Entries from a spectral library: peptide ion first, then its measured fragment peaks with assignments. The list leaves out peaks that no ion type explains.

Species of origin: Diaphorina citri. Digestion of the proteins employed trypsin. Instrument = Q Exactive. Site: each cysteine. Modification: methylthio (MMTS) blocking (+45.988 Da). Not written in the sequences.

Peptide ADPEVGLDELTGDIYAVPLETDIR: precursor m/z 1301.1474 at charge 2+
227.102 : 121 int. PE
288.202 : 152 y2
326.170 : 89 int. PEV
403.229 : 31 y3
413.166 : 62 b4
504.276 : 67 y4
512.236 : 69 b5
569.259 : 43 b6
611.305 : 108 int. PEVGLD
682.343 : 64 b7
825.443 : 30 y7-H2O
843.457 : 999 y7
908.400 : 37 b9-H2O
942.527 : 182 y8
1013.553 : 88 y9
1039.490 : 55 b10
1176.625 : 138 y10
1208.110 : 44 y22++
1289.702 : 93 y11
1312.594 : 40 b13
1425.656 : 32 b14
1461.762 : 189 y13
1562.806 : 222 y14
1675.892 : 53 y15
1758.844 : 49 b17
1804.925 : 55 y16
1919.947 : 90 y17
2090.053 : 111 y19
Estimated confidence: 99%

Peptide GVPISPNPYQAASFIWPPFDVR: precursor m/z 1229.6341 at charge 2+
175.119 : 114 y1
254.149 : 127 b3
274.187 : 488 y2
280.165 : 50 int. PIS-H2O
298.175 : 181 int. PIS
299.137 : 35 int. SPN
367.231 : 42 b4
389.180 : 93 int. PYQ
426.273 : 58 a5
454.263 : 70 b5
509.275 : 75 int. PISPN
633.338 : 100 y5
713.367 : 54 y6-NH3
730.388 : 999 y6
897.446 : 55 y15++
916.467 : 224 y7
1029.552 : 51 y8
1177.612 : 105 b12-H2O
1263.653 : 95 y10
1264.666 : 98 y10 isotope
1334.667 : 90 y11
1405.733 : 87 y12
1406.733 : 148 y12 isotope
2005.018 : 62 y17
Estimated confidence: 99%

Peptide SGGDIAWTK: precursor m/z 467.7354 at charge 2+
74.060 : 144 immonium T
84.081 : 373 immonium K-NH3
86.097 : 999 immonium L/I
117.066 : 728 a2
129.102 : 519 y1-H2O
145.061 : 971 b2
147.113 : 272 y1
159.091 : 267 immonium W
202.082 : 227 b3
230.078 : 144 int. GGD
248.159 : 421 y2
317.109 : 310 b4
434.241 : 254 y3
505.277 : 232 y4
Estimated confidence: 99%

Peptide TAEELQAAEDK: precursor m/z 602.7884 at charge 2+
84.045 : 338 immonium E-H2O
84.081 : 390 immonium K-NH3
86.097 : 368 immonium L/I
101.071 : 269 immonium Q
102.055 : 440 immonium E
129.102 : 553 y1-H2O
130.086 : 95 y1-NH3
145.097 : 999 a2
147.113 : 202 y1
155.083 : 86 b2-H2O
173.092 : 772 b2
262.140 : 176 y2
373.176 : 126 y3-H2O
384.221 : 105 int. LQAA
462.217 : 131 y4
533.254 : 209 y5
Estimated confidence: 99%